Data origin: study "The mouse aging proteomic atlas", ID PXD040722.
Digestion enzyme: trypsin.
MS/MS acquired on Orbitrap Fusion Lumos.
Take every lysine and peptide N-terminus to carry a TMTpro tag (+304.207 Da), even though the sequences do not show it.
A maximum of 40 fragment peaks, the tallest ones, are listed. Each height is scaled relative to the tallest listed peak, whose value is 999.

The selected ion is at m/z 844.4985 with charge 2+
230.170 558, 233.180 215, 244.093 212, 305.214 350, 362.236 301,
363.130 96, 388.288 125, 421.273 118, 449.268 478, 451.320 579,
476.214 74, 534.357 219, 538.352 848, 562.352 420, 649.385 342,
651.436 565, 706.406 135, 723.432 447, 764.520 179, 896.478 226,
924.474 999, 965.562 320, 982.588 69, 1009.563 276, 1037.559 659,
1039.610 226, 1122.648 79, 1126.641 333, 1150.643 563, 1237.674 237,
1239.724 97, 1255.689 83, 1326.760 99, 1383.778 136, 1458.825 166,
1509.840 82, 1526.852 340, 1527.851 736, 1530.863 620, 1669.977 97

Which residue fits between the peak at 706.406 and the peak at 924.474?
Observed 218.068, residue mass 218.069, matched to tryptophan (W) with dioxidation.

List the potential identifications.
GSLSGW[Dioxidation]ILSK
Conf.: 90%

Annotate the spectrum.
ion	m/z
y1	451.320
y2	538.352
y3	651.436
y4	764.520
y5	982.588
y6	1039.610
y7	1126.641
y8	1239.724
y9	1326.760
b1	362.236
b2	449.268
b3	562.352
b4	649.385
b5	706.406
b6	924.474
b7	1037.559
b8	1150.643
b9	1237.674
y5-NH3	965.562
a2	421.273
a3	534.357
a6	896.478
a7	1009.563
a8	1122.648
internal-SGW[Dioxidation]	363.130
internal-LSGW[Dioxidation]	476.214
cleaved tag	305.214

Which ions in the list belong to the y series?
y1, y2, y3, y4, y5, y6, y7, y8 and y9.